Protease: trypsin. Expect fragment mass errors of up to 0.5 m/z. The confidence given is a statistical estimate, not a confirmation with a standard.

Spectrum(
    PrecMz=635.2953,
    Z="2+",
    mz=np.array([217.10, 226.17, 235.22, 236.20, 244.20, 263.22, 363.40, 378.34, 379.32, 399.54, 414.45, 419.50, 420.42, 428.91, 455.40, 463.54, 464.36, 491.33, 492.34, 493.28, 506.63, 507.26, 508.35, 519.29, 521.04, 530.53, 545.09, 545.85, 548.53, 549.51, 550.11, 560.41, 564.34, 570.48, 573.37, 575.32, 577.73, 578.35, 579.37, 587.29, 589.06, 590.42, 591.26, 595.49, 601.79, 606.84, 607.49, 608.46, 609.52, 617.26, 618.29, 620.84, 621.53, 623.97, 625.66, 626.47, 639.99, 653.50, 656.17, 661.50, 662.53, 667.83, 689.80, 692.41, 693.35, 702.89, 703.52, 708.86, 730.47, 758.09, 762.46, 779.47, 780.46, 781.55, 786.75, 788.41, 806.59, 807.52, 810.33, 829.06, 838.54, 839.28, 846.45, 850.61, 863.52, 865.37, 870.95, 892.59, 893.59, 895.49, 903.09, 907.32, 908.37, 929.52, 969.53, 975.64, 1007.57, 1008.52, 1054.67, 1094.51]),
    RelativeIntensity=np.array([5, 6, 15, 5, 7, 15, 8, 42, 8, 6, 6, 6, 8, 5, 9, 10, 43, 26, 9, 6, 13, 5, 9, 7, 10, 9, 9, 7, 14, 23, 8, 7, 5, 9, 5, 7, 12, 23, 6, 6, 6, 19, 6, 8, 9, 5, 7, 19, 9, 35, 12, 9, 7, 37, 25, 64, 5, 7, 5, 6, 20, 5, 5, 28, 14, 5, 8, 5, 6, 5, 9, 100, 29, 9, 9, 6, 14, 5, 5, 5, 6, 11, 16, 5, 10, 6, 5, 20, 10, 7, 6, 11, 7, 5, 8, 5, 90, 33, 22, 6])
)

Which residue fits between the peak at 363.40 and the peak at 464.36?
Subtraction gives 100.96, which matches the residue mass of threonine (T) (101.05).

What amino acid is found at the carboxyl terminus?
Lysine (K).

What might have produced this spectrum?
DFDLSDITTDK, very strong

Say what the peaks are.
363.40 → y3
464.36 → y4
692.41 → y6
779.47 → y7
892.59 → y8
1007.57 → y9
263.22 → b2
378.34 → b3
491.33 → b4
578.35 → b5
806.59 → b7
244.20 → y2-H2O
762.46 → y7-NH3
788.41 → b7-H2O
235.22 → a2
626.47 → precursor-H2O²⁺
379.32 → b3 isotope
492.34 → b4 isotope
579.37 → b5 isotope
780.46 → y7 isotope
807.52 → b7 isotope
893.59 → y8 isotope

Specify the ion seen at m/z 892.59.
What appears at m/z 892.59 is y8, namely the last 8 residues (LSDITTDK), charge 1+.